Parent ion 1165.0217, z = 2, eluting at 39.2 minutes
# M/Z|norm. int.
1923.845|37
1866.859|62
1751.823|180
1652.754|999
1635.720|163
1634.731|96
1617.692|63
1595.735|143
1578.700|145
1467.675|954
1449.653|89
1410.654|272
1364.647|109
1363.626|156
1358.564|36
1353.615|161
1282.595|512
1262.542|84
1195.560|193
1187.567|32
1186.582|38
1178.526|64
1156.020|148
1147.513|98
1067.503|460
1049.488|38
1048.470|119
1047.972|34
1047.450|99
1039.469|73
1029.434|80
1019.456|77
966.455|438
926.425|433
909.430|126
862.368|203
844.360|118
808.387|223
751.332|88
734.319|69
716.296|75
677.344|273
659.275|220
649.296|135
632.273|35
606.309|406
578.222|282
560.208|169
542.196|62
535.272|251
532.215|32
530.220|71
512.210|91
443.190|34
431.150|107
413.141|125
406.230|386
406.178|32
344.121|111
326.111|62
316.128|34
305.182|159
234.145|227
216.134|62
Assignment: FSGGGGDVGQGGASQTGTMAAETASK (prob. 99%)
Modified residues: none
Molecular formula: C93H149N29O39S
Error: +0.0 ppm
Explained intensity: 78%
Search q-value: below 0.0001
Fragment matches: y2-H2O 216.13, y2 234.15, y3 305.18, y4 406.23, y5 535.27, b7-H2O 560.21, b7 578.22, y6 606.31, b8-H2O 659.28, y7 677.34, b9-H2O 716.30, y8 808.39, b10-H2O 844.36, b10 862.37, y9 909.43, y10 966.46, y23^2 1019.46, b13-H2O 1029.43, b13 1047.45, y24^2 1047.97, y11-H2O 1049.49, y11 1067.50, precursor-H2O^2 1156.02, y12-NH3 1178.53, y12 1195.56, b15 1262.54, y13 1282.60, y15 1410.65, y16-H2O 1449.65, y16 1467.68, y17-NH3 1578.70, y17 1595.74, y18-H2O 1634.73, y18-NH3 1635.72, y18 1652.75, y19 1751.82, y20 1866.86

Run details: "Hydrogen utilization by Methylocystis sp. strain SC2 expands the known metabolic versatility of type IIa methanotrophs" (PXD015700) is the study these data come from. Sampled organism(s): Methylocystis hydrogenophila. Proteolysis was carried out with trypsin. The peptides were measured on Q Exactive.